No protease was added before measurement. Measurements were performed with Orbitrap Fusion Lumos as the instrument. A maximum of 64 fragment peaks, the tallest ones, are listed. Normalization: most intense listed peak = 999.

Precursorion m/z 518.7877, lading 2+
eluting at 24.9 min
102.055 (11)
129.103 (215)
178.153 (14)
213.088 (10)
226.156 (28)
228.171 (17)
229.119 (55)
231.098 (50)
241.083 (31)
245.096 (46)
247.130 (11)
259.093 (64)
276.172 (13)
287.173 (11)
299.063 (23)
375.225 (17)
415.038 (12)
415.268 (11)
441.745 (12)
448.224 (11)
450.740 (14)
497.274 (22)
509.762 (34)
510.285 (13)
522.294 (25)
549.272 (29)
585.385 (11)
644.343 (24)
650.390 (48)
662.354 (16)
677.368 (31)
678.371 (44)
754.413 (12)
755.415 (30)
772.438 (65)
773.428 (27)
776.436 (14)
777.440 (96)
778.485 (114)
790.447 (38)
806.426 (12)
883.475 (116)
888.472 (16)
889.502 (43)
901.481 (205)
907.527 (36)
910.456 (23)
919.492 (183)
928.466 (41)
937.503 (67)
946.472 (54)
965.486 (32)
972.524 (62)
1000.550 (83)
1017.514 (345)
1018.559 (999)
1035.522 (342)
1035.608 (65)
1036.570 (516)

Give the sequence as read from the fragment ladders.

The 2+ precursor at m/z 518.7877 corresponds to a neutral mass of 1035.561 Da.

y fragments, read from the C-terminus, starting with one water and one proton (19.018):
y2 247.130: +228.112 = perhaps D + L/I, or E + V, or M + P (order unknown)
y3 375.225: +128.095 = K
y4 522.294: +147.069 = F
y5 650.390: +128.096 = K
y6 778.485: +128.095 = K
y7 907.527: +129.042 = E
Subtracting the last y ion from MH+: 129.04 = E

In the b series, reading runs from the N-terminus and begins at a proton (1.007):
b2 259.093: +258.086 = a gap consistent with E + E
b(n) 662.354: +403.261 = a gap that this step does not resolve
b(n) 790.447: +128.093 = K
b(n) 919.492: +129.045 = E
Mass difference, last b ion to MH+ minus H2O: 99.07 = V

The sequence assigned to this spectrum is EEKKFKEV, and its computed mass is 1035.560 Da.

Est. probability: 0.99
Identified fragments: y2 (247.130) | y3 (375.225) | y4 (522.294) | y5 (650.390) | y6 (778.485) | y7 (907.527) | b2 (259.093) | b5 (662.354) | b6 (790.447) | b7 (919.492) | y2-H2O (229.119) | b2-H2O (241.083) | b4-H2O (497.274) | b5-H2O (644.343) | b6-H2O (772.438) | b6-NH3 (773.428) | b7-H2O (901.481) | a1 (102.055) | a2 (231.098) | precursor (1036.570)